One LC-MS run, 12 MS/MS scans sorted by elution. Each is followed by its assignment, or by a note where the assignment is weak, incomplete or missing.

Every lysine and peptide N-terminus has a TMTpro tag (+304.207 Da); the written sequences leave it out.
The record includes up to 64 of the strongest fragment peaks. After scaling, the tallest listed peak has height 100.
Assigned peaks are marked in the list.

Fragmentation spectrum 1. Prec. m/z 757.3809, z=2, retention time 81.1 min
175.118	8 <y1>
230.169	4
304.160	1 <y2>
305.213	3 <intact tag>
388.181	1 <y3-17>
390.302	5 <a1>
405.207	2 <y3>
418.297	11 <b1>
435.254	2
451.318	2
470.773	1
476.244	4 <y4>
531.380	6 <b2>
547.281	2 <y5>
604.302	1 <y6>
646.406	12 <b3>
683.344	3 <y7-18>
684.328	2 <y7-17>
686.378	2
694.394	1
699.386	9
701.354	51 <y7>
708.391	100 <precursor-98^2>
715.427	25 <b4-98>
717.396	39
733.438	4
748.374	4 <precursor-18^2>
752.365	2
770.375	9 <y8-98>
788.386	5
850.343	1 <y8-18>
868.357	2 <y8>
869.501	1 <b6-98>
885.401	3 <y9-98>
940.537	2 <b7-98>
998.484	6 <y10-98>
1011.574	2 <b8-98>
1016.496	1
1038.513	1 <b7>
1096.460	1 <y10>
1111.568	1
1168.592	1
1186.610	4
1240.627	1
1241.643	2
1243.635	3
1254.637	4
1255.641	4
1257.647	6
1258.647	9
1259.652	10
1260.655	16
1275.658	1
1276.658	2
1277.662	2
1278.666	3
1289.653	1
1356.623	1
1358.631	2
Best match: LLDS(+79.97)PGAATER 99%
Monoisotopic mass: 1512.7510 Da
Share of listed intensity explained: 65%
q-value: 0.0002
Order not fixed by the main ion series: none

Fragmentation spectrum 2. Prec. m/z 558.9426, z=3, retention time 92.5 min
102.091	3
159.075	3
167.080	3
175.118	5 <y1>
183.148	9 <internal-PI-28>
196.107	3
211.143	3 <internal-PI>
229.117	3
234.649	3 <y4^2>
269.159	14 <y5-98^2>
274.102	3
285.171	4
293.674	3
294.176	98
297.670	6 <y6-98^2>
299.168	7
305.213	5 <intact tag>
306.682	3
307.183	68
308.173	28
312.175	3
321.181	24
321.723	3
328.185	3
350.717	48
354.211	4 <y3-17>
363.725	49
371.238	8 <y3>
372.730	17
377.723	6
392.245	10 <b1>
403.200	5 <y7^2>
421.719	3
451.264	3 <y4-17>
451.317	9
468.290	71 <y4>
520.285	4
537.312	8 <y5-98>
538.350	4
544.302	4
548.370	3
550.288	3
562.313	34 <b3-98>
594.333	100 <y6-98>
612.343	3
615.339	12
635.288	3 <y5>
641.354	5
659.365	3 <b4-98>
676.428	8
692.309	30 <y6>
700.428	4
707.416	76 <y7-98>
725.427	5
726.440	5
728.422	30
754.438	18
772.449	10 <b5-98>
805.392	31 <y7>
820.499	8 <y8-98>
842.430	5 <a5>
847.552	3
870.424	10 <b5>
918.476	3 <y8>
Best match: STS(+79.97)PIIGS(+79.97)PPVR 80%; alternatively ST(+79.97)SPIIGS(+79.97)PPVR 15%

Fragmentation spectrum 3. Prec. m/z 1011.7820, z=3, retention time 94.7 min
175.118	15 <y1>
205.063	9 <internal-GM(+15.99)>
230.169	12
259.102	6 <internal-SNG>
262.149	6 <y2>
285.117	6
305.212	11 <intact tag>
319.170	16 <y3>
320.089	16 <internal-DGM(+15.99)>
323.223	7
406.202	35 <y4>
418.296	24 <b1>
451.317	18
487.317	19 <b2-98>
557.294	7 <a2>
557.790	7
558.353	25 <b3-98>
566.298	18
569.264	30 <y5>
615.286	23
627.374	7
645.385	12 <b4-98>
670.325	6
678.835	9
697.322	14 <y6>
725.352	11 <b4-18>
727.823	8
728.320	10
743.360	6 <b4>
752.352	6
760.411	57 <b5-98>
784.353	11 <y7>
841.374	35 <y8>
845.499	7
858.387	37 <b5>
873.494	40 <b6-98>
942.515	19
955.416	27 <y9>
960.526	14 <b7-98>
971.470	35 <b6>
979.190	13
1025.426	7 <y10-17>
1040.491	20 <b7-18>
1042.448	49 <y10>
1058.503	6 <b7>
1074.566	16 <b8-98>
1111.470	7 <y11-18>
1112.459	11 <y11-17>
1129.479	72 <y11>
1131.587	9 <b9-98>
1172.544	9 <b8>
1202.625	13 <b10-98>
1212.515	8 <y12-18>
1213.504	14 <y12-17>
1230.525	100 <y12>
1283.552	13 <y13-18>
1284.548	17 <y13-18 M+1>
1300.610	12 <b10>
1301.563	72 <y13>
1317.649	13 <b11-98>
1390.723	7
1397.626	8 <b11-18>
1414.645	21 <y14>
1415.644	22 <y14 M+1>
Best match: LS(+79.97)ASDLSNGADGM(+15.99)LATSSNGSQYSGSR 98%
Monoisotopic mass: 3032.3355 Da
Share of listed intensity explained: 85%
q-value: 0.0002
Order not fixed by the main ion series: S2-S4, G9-A10, D11-M13

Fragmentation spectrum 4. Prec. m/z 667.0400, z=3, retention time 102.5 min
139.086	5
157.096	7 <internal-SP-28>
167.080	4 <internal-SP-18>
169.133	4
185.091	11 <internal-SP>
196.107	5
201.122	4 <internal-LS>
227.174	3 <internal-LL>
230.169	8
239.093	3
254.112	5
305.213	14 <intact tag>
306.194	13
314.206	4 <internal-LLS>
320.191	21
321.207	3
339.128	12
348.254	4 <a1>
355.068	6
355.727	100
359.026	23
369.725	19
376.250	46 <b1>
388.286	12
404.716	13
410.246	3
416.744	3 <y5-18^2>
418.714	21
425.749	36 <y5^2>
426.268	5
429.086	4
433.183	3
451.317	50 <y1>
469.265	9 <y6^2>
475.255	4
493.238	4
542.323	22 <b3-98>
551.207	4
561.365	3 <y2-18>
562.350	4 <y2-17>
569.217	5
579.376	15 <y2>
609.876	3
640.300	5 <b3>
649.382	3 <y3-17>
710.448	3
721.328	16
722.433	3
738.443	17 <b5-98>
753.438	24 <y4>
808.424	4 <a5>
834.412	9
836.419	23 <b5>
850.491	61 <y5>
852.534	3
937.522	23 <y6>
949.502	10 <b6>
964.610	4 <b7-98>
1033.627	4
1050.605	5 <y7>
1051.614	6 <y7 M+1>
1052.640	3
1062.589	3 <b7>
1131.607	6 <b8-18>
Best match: APS(+79.97)PVLLSPSSQK 99%
Monoisotopic mass: 1998.1048 Da
Share of listed intensity explained: 55%
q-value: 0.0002
Order not fixed by the main ion series: P2-S3, P4-V5

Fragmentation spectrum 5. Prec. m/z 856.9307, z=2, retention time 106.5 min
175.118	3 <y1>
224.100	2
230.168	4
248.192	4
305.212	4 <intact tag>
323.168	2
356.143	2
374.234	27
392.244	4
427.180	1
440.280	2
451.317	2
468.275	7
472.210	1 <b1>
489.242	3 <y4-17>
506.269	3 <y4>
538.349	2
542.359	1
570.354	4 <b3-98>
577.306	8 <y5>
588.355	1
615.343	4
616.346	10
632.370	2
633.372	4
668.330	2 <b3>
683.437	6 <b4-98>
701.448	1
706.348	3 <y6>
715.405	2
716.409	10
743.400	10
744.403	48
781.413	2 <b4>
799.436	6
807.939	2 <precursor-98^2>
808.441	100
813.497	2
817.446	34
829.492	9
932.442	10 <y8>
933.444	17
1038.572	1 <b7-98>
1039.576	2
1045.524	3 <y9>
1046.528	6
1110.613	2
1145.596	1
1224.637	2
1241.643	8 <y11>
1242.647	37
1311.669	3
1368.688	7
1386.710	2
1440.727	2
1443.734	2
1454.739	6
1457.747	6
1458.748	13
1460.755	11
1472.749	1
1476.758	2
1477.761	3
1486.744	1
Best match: S(+79.97)PVLPEEAPFSR 90%
Monoisotopic mass: 1711.8507 Da
Share of listed intensity explained: 13%
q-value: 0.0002
Order not fixed by the main ion series: P2-V3, P5-E6, P9-S11

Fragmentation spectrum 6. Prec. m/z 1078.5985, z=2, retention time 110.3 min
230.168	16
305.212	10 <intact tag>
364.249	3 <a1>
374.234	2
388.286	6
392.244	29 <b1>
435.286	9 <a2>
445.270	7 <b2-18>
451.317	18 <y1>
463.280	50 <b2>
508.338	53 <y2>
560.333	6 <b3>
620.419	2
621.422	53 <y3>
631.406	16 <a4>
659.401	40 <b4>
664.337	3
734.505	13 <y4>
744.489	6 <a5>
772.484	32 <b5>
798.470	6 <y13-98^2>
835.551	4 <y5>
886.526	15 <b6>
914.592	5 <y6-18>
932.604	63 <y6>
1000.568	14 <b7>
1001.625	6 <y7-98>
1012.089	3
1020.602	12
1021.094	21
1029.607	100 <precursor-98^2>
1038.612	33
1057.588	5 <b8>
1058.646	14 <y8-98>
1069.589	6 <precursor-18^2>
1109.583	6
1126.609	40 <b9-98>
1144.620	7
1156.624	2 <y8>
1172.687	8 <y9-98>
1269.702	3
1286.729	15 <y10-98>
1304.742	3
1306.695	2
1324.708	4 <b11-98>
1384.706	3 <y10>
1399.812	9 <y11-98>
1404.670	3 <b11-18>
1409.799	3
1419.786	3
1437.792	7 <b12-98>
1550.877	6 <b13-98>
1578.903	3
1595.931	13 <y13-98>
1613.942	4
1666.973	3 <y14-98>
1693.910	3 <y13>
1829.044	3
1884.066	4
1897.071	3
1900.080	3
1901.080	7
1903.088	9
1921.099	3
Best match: SAPVINNGS(+79.97)PTILGK 99%
Monoisotopic mass: 2155.1899 Da
Share of listed intensity explained: 81%
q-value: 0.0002
Order not fixed by the main ion series: none

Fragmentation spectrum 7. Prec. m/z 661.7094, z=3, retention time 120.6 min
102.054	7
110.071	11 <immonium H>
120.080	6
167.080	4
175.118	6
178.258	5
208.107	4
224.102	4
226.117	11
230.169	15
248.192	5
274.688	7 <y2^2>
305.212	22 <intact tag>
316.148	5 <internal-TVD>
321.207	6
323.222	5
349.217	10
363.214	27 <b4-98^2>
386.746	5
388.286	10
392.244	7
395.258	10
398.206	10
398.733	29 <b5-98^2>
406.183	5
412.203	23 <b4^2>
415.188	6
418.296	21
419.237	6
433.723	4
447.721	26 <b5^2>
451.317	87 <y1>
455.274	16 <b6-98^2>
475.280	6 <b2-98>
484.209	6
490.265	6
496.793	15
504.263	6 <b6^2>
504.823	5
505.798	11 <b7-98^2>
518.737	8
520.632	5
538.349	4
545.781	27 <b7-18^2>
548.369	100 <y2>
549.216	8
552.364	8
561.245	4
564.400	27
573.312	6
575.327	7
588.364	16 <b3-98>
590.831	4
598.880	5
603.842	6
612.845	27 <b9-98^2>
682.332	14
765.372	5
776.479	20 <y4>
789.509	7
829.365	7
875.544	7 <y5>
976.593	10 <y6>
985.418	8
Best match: T(+79.97)SLHALTVDLPK 55%; alternatively TS(+79.97)LHALTVDLPK 45%

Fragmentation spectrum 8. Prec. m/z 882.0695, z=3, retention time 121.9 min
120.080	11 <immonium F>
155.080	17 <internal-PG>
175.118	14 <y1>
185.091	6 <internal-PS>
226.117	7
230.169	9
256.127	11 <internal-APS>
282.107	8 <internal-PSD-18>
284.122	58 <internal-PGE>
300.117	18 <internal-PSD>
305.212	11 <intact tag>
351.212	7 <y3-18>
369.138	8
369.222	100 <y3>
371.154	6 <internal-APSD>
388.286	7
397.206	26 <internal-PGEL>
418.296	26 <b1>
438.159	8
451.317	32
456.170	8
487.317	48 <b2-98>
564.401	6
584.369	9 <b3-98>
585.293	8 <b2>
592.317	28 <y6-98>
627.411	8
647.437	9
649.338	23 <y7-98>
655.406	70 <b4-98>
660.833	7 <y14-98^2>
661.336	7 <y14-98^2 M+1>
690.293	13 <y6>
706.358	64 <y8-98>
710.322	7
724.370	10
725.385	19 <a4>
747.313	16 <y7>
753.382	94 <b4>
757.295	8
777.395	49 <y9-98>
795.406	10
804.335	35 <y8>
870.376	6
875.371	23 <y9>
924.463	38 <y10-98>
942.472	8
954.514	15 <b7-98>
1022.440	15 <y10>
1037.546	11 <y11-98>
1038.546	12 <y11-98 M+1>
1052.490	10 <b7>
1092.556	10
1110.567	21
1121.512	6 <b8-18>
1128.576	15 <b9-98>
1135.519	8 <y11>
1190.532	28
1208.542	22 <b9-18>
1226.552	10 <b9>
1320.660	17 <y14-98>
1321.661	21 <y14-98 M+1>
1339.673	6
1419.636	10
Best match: IS(+79.97)PAPSDSSPGELFAGGPGS(+79.97)PPR 99%
Monoisotopic mass: 2643.1944 Da
Share of listed intensity explained: 82%
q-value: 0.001
Order not fixed by the main ion series: P3-A4, P5-D7, P10-E12, P18-S20

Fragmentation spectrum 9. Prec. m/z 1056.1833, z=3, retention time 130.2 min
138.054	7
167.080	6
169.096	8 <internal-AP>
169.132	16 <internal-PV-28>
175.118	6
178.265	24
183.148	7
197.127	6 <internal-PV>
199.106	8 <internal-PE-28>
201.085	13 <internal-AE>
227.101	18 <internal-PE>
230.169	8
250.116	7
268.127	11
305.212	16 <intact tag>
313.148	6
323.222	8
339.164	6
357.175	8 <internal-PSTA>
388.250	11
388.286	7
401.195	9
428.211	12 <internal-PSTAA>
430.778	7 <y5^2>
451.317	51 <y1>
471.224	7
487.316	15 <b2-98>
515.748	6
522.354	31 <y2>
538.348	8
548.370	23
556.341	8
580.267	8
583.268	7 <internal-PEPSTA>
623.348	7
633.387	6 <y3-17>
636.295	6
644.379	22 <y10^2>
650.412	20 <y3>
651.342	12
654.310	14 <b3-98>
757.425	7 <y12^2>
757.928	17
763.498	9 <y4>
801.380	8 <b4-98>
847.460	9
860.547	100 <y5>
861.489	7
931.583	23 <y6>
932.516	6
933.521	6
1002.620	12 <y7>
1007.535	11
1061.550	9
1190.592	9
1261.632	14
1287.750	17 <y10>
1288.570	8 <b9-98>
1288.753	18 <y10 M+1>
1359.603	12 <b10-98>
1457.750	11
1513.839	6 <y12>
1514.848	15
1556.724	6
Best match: T(+79.97)VS(+79.97)FSAAEEAPVPEPSTAAPLQAK 98%
Monoisotopic mass: 3165.5533 Da
Share of listed intensity explained: 60%
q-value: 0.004
Order not fixed by the main ion series: T1-V12, P13-E14, P15-T17

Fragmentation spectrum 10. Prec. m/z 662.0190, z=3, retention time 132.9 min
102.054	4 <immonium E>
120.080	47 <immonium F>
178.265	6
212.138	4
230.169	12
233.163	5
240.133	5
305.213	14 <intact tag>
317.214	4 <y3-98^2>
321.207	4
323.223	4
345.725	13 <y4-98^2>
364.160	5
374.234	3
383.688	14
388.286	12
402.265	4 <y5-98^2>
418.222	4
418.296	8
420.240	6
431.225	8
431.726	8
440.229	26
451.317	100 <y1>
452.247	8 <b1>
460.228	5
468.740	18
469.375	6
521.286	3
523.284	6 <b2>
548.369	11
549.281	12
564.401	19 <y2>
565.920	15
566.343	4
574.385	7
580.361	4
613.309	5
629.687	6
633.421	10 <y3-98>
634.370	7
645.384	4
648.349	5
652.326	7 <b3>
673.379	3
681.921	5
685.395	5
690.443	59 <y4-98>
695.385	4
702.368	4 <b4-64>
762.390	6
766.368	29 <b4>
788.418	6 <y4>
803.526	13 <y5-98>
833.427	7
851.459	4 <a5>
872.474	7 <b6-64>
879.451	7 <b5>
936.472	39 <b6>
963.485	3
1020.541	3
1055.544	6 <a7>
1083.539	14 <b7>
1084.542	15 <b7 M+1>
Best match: M(+15.99)AENLGFLGS(+79.97)LK 99%
Monoisotopic mass: 1983.0397 Da
Share of listed intensity explained: 61%
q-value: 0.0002
Order not fixed by the main ion series: G9-S10

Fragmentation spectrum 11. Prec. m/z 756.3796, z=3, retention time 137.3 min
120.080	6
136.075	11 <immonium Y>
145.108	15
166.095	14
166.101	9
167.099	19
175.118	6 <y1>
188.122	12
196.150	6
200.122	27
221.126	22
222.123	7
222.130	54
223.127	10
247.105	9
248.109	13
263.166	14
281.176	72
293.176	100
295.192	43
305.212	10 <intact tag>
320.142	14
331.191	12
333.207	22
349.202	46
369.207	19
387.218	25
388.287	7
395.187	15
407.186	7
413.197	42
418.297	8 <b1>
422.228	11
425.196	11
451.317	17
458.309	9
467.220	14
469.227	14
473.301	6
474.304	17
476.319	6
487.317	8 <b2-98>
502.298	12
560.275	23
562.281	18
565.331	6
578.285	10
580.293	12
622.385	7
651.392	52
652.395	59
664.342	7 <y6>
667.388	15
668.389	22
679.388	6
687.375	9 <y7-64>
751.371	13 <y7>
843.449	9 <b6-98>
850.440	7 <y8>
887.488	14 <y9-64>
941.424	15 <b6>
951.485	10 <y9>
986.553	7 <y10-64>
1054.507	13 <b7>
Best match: LS(+79.97)PGSDIYVTVSSM(+15.99)ALAR 85%
Monoisotopic mass: 2266.1241 Da
Share of listed intensity explained: 13%
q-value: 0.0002
Order not fixed by the main ion series: S2-D6, Y8-V9, S13-A17

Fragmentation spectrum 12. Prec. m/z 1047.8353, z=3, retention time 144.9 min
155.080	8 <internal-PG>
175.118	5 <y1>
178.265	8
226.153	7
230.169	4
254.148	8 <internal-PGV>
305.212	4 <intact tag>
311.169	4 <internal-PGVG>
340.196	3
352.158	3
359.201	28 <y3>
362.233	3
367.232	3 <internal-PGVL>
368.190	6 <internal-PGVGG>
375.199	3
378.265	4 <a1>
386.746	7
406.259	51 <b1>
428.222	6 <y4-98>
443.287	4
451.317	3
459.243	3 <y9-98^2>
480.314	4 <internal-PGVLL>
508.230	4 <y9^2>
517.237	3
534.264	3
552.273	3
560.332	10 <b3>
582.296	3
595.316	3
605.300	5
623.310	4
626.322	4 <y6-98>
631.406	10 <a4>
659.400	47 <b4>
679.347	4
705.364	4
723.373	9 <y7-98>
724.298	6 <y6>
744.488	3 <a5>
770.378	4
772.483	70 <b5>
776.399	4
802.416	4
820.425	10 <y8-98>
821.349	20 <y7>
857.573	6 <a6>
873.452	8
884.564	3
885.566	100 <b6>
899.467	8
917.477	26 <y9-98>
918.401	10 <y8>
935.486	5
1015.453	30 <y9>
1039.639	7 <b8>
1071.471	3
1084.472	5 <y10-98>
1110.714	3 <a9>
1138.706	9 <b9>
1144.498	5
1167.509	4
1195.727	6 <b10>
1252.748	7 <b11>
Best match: TPGVLLPGVGGPSAFGM(+15.99)TS(+79.97)PPPPTS(+79.97)PSR 95%
Monoisotopic mass: 3140.4979 Da
Share of listed intensity explained: 81%
Order not fixed by the main ion series: P2-G3, P7-G8, P12-S19, P23-S25, P26-S27

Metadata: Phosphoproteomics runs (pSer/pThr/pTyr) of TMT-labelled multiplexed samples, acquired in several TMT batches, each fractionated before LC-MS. Conditions of this sample: fraction: 5. The digest was prepared with trypsin. Precursors were fragmented using HCD.